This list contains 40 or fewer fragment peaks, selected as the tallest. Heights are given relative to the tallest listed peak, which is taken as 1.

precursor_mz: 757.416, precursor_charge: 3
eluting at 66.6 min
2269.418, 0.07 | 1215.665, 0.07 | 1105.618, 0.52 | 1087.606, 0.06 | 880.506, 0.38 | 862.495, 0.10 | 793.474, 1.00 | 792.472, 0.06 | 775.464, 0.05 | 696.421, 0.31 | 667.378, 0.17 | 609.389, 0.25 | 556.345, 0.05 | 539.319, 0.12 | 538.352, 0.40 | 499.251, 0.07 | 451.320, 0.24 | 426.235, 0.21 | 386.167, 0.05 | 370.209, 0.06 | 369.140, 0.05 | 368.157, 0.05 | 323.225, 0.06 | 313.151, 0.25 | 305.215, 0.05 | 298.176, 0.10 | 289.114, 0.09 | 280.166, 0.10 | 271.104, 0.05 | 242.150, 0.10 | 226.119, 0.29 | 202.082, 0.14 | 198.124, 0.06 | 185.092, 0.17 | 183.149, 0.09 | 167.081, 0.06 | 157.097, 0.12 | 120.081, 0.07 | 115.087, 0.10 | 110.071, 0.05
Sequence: SNSPLPSIQLQPQSPSASK[TMTpro] - 99%
Molecular formula: C92[13C]7H165N25[15N]2O33
Calculated monoisotopic mass: 2269.2239 Da
Intensity explained: 91%
Cleavages seen: 11 of 18
Observed mass: 2269.226 Da
Fragment matches: 157.10: int SP-28, 167.08: int SP-18, 185.09: int SP, 198.12: int QP-28, 202.08: b2, 226.12: int QP, 242.15: int IQ, 271.10: b3-18, 280.17: int SPL-18, 289.11: b3, 298.18: int SPL, 305.22: whole tag, 313.15: int PQS, 368.16: b4-18, 369.14: b4-17, 370.21: int QLQ, 386.17: b4, 426.24: int PSIQ, 451.32: y1, 499.25: b5, 538.35: y2, 539.32: int PSIQL, 609.39: y3, 667.38: int PSIQLQ, 696.42: y4, 775.46: y5-18, 793.47: y5, 862.50: y6-18, 880.51: y6, 1087.61: y8-18, 1105.62: y8, 1215.67: y9-18

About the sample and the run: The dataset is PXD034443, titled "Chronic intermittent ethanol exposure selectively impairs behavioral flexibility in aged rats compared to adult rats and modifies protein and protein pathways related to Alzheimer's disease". The sample was sourced from Rattus norvegicus. Sample conditions: material: hippocampus; time: aged (70 weeks old at start); tmt mix: ethanol gavage and water gavage rats; fraction: 1. Protein digestion was performed with trypsin. The measurements were made on Q Exactive HF.